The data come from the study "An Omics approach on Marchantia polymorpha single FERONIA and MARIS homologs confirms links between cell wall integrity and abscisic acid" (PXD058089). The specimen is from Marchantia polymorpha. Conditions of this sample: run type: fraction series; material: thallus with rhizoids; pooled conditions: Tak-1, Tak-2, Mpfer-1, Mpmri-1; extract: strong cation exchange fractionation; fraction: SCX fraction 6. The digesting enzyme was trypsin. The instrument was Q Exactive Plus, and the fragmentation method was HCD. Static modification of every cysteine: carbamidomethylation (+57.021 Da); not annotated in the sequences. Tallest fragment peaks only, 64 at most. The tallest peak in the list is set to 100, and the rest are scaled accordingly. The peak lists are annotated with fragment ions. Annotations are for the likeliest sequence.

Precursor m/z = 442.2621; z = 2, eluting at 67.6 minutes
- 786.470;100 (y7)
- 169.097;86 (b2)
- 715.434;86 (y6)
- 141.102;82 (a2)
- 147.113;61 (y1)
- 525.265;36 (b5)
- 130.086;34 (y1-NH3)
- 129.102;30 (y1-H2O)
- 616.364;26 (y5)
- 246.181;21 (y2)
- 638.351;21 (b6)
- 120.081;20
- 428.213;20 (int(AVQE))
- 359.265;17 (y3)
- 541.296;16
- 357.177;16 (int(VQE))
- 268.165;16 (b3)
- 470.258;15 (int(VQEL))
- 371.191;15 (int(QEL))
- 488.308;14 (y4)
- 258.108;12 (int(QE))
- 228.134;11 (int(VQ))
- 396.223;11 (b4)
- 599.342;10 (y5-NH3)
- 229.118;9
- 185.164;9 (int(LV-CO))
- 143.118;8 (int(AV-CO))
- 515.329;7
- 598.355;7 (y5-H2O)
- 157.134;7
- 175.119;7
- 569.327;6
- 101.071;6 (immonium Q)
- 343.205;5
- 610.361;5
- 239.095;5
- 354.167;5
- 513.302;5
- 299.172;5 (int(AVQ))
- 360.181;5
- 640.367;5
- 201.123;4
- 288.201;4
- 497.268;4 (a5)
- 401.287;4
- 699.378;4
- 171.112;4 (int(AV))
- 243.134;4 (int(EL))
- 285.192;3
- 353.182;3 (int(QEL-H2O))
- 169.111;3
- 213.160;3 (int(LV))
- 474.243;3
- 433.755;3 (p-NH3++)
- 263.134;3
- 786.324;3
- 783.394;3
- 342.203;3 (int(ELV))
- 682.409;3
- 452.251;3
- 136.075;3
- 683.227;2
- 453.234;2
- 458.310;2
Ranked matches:
1. PAVQELVK	90%
Precursor mass error: -8.8 ppm
Bonds covered: 7 of 7
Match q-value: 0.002
Specificity: one end was not made by the enzyme